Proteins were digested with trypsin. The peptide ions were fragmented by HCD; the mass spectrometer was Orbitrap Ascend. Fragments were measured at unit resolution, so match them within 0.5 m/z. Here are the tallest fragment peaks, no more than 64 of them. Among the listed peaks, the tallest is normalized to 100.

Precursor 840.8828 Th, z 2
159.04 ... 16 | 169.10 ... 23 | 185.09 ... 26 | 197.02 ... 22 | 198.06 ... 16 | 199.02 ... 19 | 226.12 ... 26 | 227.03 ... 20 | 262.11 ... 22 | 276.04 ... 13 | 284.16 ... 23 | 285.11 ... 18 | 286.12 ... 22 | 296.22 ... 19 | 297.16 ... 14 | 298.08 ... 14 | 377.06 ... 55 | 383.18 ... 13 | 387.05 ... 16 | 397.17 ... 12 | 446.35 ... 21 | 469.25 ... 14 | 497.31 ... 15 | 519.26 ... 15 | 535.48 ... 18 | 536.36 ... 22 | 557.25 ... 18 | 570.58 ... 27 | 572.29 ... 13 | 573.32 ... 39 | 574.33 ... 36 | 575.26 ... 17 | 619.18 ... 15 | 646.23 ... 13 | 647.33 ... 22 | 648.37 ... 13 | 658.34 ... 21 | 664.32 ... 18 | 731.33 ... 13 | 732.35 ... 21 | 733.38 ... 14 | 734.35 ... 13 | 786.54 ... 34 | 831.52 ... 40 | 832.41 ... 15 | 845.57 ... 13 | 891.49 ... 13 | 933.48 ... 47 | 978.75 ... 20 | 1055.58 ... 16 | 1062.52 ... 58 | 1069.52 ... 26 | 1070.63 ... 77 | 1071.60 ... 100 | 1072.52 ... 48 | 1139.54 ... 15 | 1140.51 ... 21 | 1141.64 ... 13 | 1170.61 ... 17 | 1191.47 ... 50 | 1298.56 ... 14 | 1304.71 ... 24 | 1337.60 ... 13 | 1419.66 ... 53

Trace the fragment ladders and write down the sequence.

Converting the precursor at m/z 840.8828 (2+) to neutral mass gives 1679.751 Da.

y-ion series, C-terminus onward, starting at 19.018 (water plus a proton):
y? 185.09: +166.07 = an unread stretch
y? 284.16: +99.07 = V
y? 397.17: +113.01 = L/I
y? 557.25: +160.08 = C(+57.02)
y? 658.34: +101.09 = T
y? 786.54: +128.20 = K/Q
y? 933.48: +146.94 = F
y? 1062.52: +129.04 = E
y? 1191.47: +128.95 = E
y? 1304.71: +113.24 = L/I
y? 1419.66: +114.95 = D
Last y -> MH+ (whole peptide): 261.10 = a mass that would fit C(+57.02) + T, or F + N, or M(+15.99) + N

Starting from a proton (1.007), the b series reads from the N-terminus:
b2 262.11: +261.10 = a mass that would fit C(+57.02) + T, or F + N, or M(+15.99) + N
b3 377.06: +114.95 = D
b5 619.18: +242.12 = a mass that would fit E + L/I, or K/Q + N

Putting the steps together: [261.10 Da]DLEEF(K/Q)TC[Carbamidomethyl]LV[166.07 Da]. This is not a full sequence. Read L as L or I.

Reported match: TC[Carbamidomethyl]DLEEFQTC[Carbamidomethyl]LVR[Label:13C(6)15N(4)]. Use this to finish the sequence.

- TC[Carbamidomethyl]: calculated 261.078, observed 261.10
- R[Label:13C(6)15N(4)]: calculated 166.109, observed 166.07
The peptide's calculated mass is 1679.752 Da.

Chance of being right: 0.99
Fragment matches: 185.09: y1 | 284.16: y2 | 397.17: y3 | 557.25: y4 | 658.34: y5 | 786.54: y6 | 933.48: y7 | 1062.52: y8 | 1191.47: y9 | 1304.71: y10 | 1419.66: y11 | 262.11: b2 | 377.06: b3 | 619.18: b5 | 831.52: precursor-18^2